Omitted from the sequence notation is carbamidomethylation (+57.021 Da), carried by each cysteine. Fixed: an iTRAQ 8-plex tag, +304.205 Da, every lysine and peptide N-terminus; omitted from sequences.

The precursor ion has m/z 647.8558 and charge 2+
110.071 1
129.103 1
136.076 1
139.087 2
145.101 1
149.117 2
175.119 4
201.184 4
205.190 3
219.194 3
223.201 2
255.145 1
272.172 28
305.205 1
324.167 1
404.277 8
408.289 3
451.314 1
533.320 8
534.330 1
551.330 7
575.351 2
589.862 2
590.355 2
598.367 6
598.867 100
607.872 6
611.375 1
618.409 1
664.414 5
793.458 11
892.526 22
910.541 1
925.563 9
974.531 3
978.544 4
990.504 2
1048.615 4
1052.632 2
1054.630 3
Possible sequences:
1) VELPLS(+79.97)PR 99%
PTMs: phosphorylation on S6; Precursor mass error: -2.3 ppm; Cleavages seen: 4 of 7; Precursor neutral mass: 1293.697 Da; Order not shown by the fragments: L3-S6
Ion assignments:
175.119 → y1
255.145 → y2-NH3
272.172 → y2
404.277 → b1
533.320 → b2
534.330 → b2 isotope
551.330 → y5-H3PO4
598.867 → precursor-H3PO4++
618.409 → a3
664.414 → y6-H3PO4
793.458 → y7-H3PO4
925.563 → b6-H3PO4

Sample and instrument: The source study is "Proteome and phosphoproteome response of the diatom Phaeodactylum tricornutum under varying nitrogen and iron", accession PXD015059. Species of origin: Phaeodactylum tricornutum. Experimental condition: material: cells; fraction: fraction 2. Tandem mass spectra were obtained on LTQ Orbitrap Velos.